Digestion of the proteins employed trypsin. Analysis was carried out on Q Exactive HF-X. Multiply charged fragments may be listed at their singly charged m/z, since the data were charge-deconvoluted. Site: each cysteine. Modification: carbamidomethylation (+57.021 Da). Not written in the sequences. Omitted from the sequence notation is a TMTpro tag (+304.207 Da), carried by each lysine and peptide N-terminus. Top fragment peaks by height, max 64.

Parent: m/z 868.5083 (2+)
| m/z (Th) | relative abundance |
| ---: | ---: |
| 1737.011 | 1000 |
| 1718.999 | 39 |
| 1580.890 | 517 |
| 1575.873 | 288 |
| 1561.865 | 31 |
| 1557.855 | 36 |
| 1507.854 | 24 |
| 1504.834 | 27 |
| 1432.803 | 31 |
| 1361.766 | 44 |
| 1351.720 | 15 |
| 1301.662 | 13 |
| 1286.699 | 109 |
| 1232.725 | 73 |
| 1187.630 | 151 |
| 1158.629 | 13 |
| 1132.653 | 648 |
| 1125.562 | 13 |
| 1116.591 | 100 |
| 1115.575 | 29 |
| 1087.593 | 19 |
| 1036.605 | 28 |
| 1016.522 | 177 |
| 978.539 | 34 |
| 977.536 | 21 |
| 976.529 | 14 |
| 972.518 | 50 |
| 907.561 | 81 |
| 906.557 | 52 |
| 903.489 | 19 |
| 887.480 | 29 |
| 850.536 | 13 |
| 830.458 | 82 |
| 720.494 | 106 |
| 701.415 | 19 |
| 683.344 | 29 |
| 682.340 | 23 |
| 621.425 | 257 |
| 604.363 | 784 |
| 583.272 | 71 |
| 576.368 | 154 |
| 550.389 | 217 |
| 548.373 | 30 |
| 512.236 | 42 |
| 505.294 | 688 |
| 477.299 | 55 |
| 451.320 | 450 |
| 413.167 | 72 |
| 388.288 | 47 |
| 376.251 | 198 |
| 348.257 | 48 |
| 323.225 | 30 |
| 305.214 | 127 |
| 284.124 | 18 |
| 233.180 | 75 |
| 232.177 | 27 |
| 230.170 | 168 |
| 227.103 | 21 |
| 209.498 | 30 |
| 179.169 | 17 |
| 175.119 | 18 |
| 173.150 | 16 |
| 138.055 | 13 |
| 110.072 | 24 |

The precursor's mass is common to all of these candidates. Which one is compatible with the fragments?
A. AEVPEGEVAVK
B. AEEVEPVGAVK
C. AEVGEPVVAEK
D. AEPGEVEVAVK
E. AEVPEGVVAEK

A (AEVPEGEVAVK). b and y ions matched: 13 for A, 6 for B, 6 for C, 9 for D and 9 for E.

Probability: 99%
What each peak is:
* 451.320 = y1
* 550.389 = y2
* 621.425 = y3
* 720.494 = y4
* 906.557 = y6
* 1132.653 = y8
* 376.251 = b1
* 505.294 = b2
* 604.363 = b3
* 701.415 = b4
* 830.458 = b5
* 887.480 = b6
* 1016.522 = b7
* 348.257 = a1
* 477.299 = a2
* 576.368 = a3
* 227.103 = internal-PE
* 284.124 = internal-PEG
* 413.167 = internal-PEGE
* 512.236 = internal-PEGEV
* 583.272 = internal-PEGEVA
* 305.214 = whole tag